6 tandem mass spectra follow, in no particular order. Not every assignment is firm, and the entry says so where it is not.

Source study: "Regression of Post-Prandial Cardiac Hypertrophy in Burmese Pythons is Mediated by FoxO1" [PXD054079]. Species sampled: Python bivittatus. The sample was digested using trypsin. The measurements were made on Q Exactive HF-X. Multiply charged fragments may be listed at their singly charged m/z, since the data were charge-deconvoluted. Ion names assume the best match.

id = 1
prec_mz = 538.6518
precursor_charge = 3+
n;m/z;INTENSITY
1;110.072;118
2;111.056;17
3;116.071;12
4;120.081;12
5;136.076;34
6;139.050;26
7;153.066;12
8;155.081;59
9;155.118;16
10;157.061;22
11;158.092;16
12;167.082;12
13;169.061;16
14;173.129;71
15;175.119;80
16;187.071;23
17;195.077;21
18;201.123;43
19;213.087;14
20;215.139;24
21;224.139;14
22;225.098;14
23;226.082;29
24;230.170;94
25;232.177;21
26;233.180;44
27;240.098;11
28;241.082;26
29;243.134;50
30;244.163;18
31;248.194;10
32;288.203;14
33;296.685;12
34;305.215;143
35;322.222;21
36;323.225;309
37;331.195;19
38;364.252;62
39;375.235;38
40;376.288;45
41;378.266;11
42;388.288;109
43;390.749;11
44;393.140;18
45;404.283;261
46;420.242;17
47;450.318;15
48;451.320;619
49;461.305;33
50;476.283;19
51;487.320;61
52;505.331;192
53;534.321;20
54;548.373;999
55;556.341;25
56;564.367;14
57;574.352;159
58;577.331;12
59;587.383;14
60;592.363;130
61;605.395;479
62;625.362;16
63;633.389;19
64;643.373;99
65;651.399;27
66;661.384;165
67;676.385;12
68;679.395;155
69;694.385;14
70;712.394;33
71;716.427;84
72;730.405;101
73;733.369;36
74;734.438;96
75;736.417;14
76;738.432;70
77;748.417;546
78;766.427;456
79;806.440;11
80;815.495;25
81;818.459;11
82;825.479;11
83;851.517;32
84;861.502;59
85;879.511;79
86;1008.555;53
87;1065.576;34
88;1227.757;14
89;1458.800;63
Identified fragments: 451.320 (y1 +K[+304.2071]), 548.373 (y2 +P), 605.395 (y3 +G), 734.438 (y4 +E), 404.283 (b1 +[+304.2071]-V), 505.331 (b2 +T), 592.363 (b3 +S), 679.395 (b4 +S), 766.427 (b5 +S), 879.511 (b6 +L), 1008.555 (b7 +E), 1065.576 (b8 +G), 587.383 (y3-H2O), 716.427 (y4-H2O), 487.320 (b2-H2O), 574.352 (b3-H2O), 661.384 (b4-H2O), 748.417 (b5-H2O), 861.502 (b6-H2O), 376.288 (a1), 564.367 (a3), 651.399 (a4), 738.432 (a5), 851.517 (a6), 155.081 (int(GP)), 169.061 (int(EG-H2O)), 173.129 (int(SL-CO)), 187.071 (int(EG)), 201.123 (int(SL)), 215.139 (int(LE-CO)), 243.134 (int(LE)), 305.215 (tag ion)
Possible peptides:
1) [+304.2071]-VTSSSLEGPK[+304.2071] isolated at M+1 (high, 99%)
Chemical formula: C58[13C]14H123N13[15N]4O23; Bonds covered: 9 of 9; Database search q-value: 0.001; Precursor neutral mass: 1612.934 Da (M+1 peak)

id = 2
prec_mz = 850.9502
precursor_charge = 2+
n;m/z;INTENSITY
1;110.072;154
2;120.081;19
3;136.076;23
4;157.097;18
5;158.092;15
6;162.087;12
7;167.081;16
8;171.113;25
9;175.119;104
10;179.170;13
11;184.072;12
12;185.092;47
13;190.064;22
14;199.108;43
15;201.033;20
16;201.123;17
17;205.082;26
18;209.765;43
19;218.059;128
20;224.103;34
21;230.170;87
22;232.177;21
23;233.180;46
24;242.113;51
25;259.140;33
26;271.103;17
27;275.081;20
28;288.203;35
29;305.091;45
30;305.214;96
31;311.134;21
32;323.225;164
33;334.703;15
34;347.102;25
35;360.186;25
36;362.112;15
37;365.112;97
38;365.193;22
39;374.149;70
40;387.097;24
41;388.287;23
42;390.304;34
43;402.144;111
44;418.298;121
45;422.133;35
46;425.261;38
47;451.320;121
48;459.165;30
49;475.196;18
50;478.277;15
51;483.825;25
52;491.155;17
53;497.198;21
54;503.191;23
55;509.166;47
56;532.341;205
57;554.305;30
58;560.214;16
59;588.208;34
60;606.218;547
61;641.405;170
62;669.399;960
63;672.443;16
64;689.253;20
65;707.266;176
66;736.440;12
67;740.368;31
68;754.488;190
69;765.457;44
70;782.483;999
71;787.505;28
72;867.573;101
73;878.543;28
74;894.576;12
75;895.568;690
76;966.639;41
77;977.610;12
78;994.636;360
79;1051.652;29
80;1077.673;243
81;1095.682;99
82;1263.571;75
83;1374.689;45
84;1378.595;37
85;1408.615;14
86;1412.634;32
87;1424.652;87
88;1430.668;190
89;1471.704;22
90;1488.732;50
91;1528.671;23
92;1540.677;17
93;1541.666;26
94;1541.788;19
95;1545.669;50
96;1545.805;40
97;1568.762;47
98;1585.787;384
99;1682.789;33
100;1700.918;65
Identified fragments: 205.082 (y2 +GE), 365.112 (y3 +C[+57.0215]), 422.133 (y4 +G), 509.166 (y5 +S), 606.218 (y6 +P), 707.266 (y7 +T), 418.298 (b1 +[+304.2071]-L), 532.341 (b2 +N), 669.399 (b3 +H), 782.483 (b4 +L), 895.568 (b5 +I), 994.636 (b6 +V), 1095.682 (b7 +T), 347.102 (y3-H2O), 491.155 (y5-H2O), 588.208 (y6-H2O), 689.253 (y7-H2O), 765.457 (b4-NH3), 878.543 (b5-NH3), 977.610 (b6-NH3), 1077.673 (b7-H2O), 390.304 (a1), 641.405 (a3), 754.488 (a4), 867.573 (a5), 966.639 (a6), 157.097 (int(PS-CO)), 167.081 (int(PS-H2O)), 171.113 (int(TP-CO)), 185.092 (int(PS)), 190.064 (int(GC[+57.0215]-CO)), 199.108 (int(TP)), 201.123 (int(VT)), 218.059 (int(GC[+57.0215])), 224.103 (int(PSG-H2O)), 242.113 (int(PSG)), 275.081 (int(GC[+57.0215]G)), 305.091 (int(SGC[+57.0215])), 362.112 (int(SGC[+57.0215]G)), 365.193 (int(NHL)), 402.144 (int(PSGC[+57.0215])), 459.165 (int(PSGC[+57.0215]G)), 478.277 (int(NHLI)), 110.072 (immonium H), 305.214 (tag ion)
Possible peptides:
1) [+304.2071]-LNHLIVTPSGC[+57.0215]GE (high, 99%)
Chemical formula: C67[13C]7H122N18[15N]2O23S; Mass error: -1.7 ppm; Bonds covered: 11 of 12; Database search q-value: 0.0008; Precursor neutral mass: 1699.886 Da

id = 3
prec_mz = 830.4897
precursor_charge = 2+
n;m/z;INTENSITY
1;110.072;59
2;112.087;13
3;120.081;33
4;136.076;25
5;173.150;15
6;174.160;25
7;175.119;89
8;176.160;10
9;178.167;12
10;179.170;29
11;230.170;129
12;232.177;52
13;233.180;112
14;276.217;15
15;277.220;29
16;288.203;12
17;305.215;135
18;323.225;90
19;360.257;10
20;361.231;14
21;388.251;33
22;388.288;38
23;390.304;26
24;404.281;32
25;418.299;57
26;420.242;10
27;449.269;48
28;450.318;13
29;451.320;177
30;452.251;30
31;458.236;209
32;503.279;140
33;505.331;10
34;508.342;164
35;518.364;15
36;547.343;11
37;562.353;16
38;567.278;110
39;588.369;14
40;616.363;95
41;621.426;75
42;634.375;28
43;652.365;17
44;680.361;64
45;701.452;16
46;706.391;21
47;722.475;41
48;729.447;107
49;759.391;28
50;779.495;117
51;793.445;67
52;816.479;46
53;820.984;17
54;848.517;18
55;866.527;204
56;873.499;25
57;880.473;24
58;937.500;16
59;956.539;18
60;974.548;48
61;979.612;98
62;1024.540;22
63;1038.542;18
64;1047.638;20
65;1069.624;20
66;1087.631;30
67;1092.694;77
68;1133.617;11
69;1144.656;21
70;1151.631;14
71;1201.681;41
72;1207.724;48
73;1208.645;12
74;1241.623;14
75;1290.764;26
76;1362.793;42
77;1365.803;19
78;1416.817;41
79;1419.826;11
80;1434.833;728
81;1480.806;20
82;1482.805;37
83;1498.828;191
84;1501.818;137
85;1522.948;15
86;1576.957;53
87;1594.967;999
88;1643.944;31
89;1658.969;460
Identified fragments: 451.320 (y1 +K[+304.2071]), 508.342 (y2 +G), 621.426 (y3 +L), 722.475 (y4 +T), 779.495 (y5 +G), 866.527 (y6 +S), 979.612 (y7 +I), 1092.694 (y8 +I), 1207.724 (y9 +D), 452.251 (b1 +[+304.2071]-M[+15.9949]), 567.278 (b2 +D), 680.361 (b3 +I), 793.445 (b4 +I), 880.473 (b5 +S), 937.500 (b6 +G), 1038.542 (b7 +T), 1151.631 (b8 +L), 1208.645 (b9 +G), 848.517 (y6-H2O), 503.279 (b2-CH4SO), 616.363 (b3-CH4SO), 729.447 (b4-CH4SO), 816.479 (b5-CH4SO), 873.499 (b6-CH4SO), 974.548 (b7-CH4SO), 1087.631 (b8-CH4SO), 1133.617 (b8-H2O), 1144.656 (b9-CH4SO), 652.365 (a3), 820.984 (prec-H2O^2), 1658.969 (prec), 305.215 (tag ion)
Possible peptides:
1) [+304.2071]-M[+15.9949]DIISGTLGK[+304.2071] isolated at M+1 (high, 99%)
Chemical formula: C60[13C]14H129N13[15N]4O22S; Bonds covered: 9 of 9; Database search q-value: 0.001; Precursor neutral mass: 1658.965 Da (M+1 peak)

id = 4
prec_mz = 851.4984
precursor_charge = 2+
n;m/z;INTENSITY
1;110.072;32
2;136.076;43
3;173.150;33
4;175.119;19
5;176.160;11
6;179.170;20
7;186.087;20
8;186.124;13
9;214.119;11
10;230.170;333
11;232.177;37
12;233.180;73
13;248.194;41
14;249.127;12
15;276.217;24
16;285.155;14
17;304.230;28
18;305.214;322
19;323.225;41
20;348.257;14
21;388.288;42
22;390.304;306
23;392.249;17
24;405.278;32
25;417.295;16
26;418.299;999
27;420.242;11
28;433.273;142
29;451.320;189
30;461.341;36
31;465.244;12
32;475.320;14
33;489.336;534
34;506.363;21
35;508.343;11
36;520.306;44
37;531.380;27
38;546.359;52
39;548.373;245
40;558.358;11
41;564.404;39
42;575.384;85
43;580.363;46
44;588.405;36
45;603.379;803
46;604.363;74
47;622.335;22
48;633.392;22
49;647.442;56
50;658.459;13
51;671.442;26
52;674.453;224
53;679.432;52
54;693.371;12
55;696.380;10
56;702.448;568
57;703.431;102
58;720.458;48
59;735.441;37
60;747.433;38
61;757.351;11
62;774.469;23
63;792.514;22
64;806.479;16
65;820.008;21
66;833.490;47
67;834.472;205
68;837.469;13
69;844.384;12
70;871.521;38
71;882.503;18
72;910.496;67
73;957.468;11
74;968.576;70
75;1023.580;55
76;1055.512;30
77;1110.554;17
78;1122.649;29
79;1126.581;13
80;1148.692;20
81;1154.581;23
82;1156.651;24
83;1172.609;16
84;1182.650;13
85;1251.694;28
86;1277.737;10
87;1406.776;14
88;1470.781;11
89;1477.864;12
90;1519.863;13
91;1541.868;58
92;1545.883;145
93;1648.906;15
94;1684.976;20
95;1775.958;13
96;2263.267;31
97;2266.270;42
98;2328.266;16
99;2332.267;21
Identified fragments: 451.320 (y1 +K[+304.2071]), 580.363 (y2 +E), 679.432 (y3 +V), 792.514 (y4 +I), 1156.651 (y7 +SNY), 433.273 (b1 +[+304.2071]-Q), 546.359 (b2 +I), 633.392 (b3 +S), 747.433 (b4 +N), 910.496 (b5 +Y), 1023.580 (b6 +I), 1122.649 (b7 +V), 1251.694 (b8 +E), 405.278 (a1), 882.503 (a5), 136.076 (immonium Y), 305.214 (tag ion)
Possible peptides:
1) [+304.2071]-QISNYIVEK[+304.2071] (fairly high, 90%)
Chemical formula: C65[13C]14H130N14[15N]4O22; Mass error: -8.0 ppm; Bonds covered: 8 of 8; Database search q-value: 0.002; Precursor neutral mass: 1700.982 Da

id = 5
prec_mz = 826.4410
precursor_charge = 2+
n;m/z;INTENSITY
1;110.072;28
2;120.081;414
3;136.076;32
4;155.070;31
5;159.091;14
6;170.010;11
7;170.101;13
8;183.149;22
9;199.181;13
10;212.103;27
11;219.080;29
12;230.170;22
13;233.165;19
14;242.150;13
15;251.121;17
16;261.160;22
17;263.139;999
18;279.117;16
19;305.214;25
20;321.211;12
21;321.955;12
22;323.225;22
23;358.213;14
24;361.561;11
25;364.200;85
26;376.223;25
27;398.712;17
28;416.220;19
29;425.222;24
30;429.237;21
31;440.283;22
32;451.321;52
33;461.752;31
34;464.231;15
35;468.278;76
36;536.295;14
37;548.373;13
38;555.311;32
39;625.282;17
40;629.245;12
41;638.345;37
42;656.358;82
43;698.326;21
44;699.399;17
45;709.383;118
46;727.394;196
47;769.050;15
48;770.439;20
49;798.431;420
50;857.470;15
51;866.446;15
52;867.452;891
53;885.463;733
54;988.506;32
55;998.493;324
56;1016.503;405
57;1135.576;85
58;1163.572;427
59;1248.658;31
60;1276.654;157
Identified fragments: 263.139 (y2 +PF), 376.223 (y3 +L), 468.278 (b1 +[+304.2071]-Y), 555.311 (b2 +S), 656.358 (b3 +T), 727.394 (b4 +A), 798.431 (b5 +A), 885.463 (b6 +S), 1016.503 (b7 +M), 1163.572 (b8 +F), 1276.654 (b9 +L), 358.213 (y3-H2O), 638.345 (b3-H2O), 709.383 (b4-H2O), 867.452 (b6-H2O), 998.493 (b7-H2O), 440.283 (a1), 699.399 (a4), 770.439 (a5), 857.470 (a6), 988.506 (a7), 1135.576 (a8), 1248.658 (a9), 219.080 (int(SM)), 233.165 (int(FL-CO)), 251.121 (int(MF-CO)), 261.160 (int(FL)), 279.117 (int(MF)), 120.081 (immonium F), 136.076 (immonium Y), 305.214 (tag ion)
Possible peptides:
1) [+304.2071]-YSTAASMFLLPF (high, 99%)
Chemical formula: C73[13C]7H119N13[15N]2O20S; Mass error: +1.4 ppm; Bonds covered: 10 of 11; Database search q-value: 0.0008; Precursor neutral mass: 1650.867 Da

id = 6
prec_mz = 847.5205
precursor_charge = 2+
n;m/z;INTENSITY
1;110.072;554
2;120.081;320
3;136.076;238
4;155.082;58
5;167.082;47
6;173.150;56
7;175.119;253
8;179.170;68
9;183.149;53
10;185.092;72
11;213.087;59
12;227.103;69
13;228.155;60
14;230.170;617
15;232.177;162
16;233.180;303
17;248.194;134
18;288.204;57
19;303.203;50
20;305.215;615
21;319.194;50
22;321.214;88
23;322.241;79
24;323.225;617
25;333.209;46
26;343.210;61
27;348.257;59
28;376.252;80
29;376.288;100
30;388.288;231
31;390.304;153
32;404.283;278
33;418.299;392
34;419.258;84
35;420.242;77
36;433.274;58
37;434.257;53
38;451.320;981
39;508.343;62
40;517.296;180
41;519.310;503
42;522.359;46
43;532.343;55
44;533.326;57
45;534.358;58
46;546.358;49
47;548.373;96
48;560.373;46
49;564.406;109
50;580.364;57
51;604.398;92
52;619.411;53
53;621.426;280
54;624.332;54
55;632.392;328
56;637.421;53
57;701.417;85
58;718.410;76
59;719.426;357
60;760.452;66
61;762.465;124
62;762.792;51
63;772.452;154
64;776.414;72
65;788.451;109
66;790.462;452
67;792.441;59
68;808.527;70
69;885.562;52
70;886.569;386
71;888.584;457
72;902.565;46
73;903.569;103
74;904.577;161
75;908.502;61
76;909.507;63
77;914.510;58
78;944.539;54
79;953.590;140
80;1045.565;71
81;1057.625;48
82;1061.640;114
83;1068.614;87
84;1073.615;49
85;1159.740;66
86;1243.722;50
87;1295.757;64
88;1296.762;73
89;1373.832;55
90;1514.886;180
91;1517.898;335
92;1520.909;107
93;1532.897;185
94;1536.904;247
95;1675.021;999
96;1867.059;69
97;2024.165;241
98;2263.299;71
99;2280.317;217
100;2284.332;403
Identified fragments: 451.320 (y1 +K[+304.2071]), 564.406 (y2 +L), 621.426 (y3 +G), 904.577 (y6 +P[+15.9949]GI), 404.283 (b1 +[+304.2071]-V), 519.310 (b2 +D), 632.392 (b3 +I), 719.426 (b4 +S), 790.462 (b5 +A), 1073.615 (b8 +P[+15.9949]GI), 1243.722 (b10 +GL), 701.417 (b4-H2O), 772.452 (b5-H2O), 376.288 (a1), 604.398 (a3), 762.465 (a5), 305.215 (tag ion)
Possible peptides:
1) [+304.2071]-VDISAP[+15.9949]GIGLK[+304.2071] (low, 50%)
Precursor neutral mass: 1693.026 Da